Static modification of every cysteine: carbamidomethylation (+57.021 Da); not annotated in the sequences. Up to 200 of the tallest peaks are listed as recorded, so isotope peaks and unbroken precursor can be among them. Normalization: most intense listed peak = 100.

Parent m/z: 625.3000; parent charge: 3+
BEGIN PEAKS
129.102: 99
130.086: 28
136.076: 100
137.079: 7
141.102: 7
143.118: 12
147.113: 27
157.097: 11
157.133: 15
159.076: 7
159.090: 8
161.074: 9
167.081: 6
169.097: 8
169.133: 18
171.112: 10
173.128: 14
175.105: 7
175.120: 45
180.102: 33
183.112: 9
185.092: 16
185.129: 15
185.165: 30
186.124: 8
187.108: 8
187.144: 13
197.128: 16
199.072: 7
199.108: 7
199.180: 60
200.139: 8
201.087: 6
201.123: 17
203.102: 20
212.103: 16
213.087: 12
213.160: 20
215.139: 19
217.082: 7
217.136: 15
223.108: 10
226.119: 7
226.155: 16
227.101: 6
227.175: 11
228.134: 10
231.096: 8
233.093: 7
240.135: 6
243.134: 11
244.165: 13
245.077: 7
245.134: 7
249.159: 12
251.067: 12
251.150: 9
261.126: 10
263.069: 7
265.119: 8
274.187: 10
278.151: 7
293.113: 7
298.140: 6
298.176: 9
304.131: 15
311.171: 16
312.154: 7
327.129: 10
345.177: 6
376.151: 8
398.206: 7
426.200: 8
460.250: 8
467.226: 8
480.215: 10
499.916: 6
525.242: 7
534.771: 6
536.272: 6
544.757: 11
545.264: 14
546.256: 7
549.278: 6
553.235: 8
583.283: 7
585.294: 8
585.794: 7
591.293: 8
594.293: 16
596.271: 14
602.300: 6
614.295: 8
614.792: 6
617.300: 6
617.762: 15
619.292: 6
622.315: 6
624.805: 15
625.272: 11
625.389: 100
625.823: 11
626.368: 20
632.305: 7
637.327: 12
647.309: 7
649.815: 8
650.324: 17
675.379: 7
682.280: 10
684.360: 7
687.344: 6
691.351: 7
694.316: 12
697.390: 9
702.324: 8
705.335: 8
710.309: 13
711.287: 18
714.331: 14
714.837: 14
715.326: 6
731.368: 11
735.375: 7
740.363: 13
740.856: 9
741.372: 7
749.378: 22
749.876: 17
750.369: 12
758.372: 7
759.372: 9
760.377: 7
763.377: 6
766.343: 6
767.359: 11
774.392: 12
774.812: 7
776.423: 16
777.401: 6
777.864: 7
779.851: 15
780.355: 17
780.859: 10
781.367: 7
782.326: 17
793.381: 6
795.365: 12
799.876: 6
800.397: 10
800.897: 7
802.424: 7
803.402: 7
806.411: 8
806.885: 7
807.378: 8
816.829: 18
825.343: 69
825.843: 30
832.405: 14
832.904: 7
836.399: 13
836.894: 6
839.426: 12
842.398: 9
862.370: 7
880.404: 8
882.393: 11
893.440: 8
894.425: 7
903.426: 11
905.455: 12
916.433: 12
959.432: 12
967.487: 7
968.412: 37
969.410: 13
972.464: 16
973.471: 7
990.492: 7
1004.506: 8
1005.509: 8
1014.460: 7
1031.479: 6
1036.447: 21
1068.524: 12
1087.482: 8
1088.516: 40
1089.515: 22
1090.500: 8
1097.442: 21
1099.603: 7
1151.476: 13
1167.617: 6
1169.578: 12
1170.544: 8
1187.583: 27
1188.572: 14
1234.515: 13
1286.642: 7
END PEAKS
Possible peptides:
1. TTLMEETYETSKGEVR (confidence 99%)
Mods: none
Theoretical neutral mass: 1872.8775 Da
Error: +0.4 ppm
Cleavages seen: 12 of 15
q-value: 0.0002
Residues the ladder does not order: S11-K12, G13-E14
Ions assigned: 136.076 = imm Y; 137.079 = imm Y iso1; 175.105 = a(2); 175.120 = y(1); 185.092 = b(2)-H2O; 203.102 = b(2); 274.187 = y(2); 298.176 = b(3)-H2O; 460.250 = y(4); 534.771 = y(9)^2+; 585.294 = y(10)^2+; 585.794 = y(10)^2+ iso1; 619.292 = prec-H2O^3+; 649.815 = y(11)^2+; 675.379 = y(6); 705.335 = y(12)-H2O^2+; 714.331 = y(12)^2+; 714.837 = y(12)^2+ iso1; 776.423 = y(7); 779.851 = y(13)^2+; 780.355 = y(13)^2+ iso1; 780.859 = y(13)^2+ iso2; 781.367 = y(13)^2+ iso3; 836.399 = y(14)^2+; 836.894 = y(14)^2+ iso1; 905.455 = y(8); 1068.524 = y(9); 1169.578 = y(10)

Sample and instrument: Source organism: Pocillopora acuta. Recorded for this sample: material: whole larvae (pool of 10); time: stage 4 settler. The protease used was trypsin. Tandem mass spectra were obtained on Q Exactive HF by means of HCD fragmentation.